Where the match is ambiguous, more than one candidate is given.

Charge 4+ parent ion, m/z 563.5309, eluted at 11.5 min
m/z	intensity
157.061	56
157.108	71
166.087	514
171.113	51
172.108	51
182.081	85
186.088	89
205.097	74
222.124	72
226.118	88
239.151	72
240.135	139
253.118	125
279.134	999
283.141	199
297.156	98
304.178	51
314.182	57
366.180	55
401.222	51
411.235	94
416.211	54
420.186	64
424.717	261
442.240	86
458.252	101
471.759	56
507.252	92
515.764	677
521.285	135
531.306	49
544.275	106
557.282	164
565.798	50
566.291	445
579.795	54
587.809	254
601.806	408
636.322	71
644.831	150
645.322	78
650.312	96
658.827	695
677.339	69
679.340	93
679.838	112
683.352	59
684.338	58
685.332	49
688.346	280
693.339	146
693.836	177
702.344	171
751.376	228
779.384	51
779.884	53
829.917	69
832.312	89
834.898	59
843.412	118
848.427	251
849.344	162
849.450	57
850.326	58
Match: RFVGARNNDTANSPGQKQGSF
Confidence: 0.99
Modifications: none; Formula: C94H147N33O32; Theoretical neutral mass: 2250.0890 Da; Precursor error: +2.4 ppm; Source protein: Putative Vitamin B12 transporter BtuB (NITMOv2_1830, A0A0K2GBC1); Position in protein: 604-624; Neutral mass: 2250.094 Da; Order not fixed by the main ion series: R1-F2, V3-A5, R6-N8, T10-A11, K17-G19
Interpreted peaks: b12^2 (658.827); b9^2 (515.764); y1 (166.087); y5 (566.291); b11^2 (601.806); y8^2 (424.717); y8 (848.427); y7 (751.376); internal PGQ (283.141); b13-NH3^2 (693.836); b13^2 (702.344); b10-H2O^2 (557.282); b13-H2O^2 (693.339); y2 (253.118); b16^2 (843.412); b8^2 (458.252); b12-NH3^2 (650.312); internal PGQK (411.235); b9-NH3^2 (507.252); internal AN (186.088); internal GQKQ (442.240); b4-NH3^2 (222.124); y4-H2O (420.186); b16-NH3^2 (834.898); internal GQK (314.182); b15^2 M+1 (779.884); b2 (304.178); b15^2 (779.384); b5 (531.306)

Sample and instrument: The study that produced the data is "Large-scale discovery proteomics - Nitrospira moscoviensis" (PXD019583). Organism of origin: Nitrospira moscoviensis. Experimental condition: strain: M-1; genome: NZ_CP011801.1; material: cells; medium: NOB mineral salts medium with nitrite; setting: membrane bioreactor, steady state; extract: membrane protein fraction (DDM solubilised). Peptides were generated by digestion with chymotrypsin. Instrument: Q Exactive.